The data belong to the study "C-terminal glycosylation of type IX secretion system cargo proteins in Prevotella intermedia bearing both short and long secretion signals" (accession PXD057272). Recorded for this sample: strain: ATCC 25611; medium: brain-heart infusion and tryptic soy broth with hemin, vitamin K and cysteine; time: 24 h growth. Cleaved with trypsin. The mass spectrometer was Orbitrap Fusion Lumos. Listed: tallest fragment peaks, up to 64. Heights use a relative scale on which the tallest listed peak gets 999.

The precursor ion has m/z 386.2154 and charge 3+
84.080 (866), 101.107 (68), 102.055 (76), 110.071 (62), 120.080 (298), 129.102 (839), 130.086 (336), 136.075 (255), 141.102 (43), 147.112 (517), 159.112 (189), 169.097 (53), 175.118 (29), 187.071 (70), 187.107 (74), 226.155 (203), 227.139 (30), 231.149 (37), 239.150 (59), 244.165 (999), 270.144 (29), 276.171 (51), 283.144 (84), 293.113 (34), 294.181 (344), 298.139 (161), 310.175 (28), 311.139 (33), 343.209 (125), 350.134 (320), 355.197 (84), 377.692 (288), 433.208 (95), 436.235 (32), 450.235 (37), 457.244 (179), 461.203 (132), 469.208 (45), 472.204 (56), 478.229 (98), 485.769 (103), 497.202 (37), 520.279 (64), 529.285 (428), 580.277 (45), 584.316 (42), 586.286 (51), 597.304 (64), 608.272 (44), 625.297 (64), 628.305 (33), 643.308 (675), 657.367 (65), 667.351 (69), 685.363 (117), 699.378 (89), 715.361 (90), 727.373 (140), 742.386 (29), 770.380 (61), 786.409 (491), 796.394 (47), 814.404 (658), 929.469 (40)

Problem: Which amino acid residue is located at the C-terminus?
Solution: Lysine, i.e. K.

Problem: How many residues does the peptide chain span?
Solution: Residue count: 11.

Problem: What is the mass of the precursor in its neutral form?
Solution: Take the m/z, subtract 1.00728, multiply what remains by 3, and you get 1155.624 Da.

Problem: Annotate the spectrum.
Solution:
- y2, 244.165
- immonium K-NH3, 84.080
- y1-H2O, 129.102
- y1, 147.112
- y10^2+, 529.285
- y1-NH3, 130.086
- y2-H2O, 226.155
- a2, 159.112
- b9^2+, 457.244
- int(SVR), 343.209
- y9^2+, 485.769
- y7, 715.361
- y3-H2O, 355.197
- immonium E, 102.055
- b2, 187.107
- immonium K, 101.107
- y10-H2O^2+, 520.279
- int(PSGTE), 472.204
- b2-H2O, 169.097
- y8^2+, 436.235
- y2-NH3, 227.139

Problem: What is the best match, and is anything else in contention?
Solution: VSVRPSGTEPK (secure, 99%)

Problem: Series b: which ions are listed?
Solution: b2 and b9.

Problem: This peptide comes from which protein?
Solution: Phosphoglucomutase (PIOMA14_II_0795, A0A0S3UPC1), residues 572 to 582; number of other genes with the same peptide: 9.

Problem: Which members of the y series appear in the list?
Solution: y1, y2, y7, y8, y9 and y10.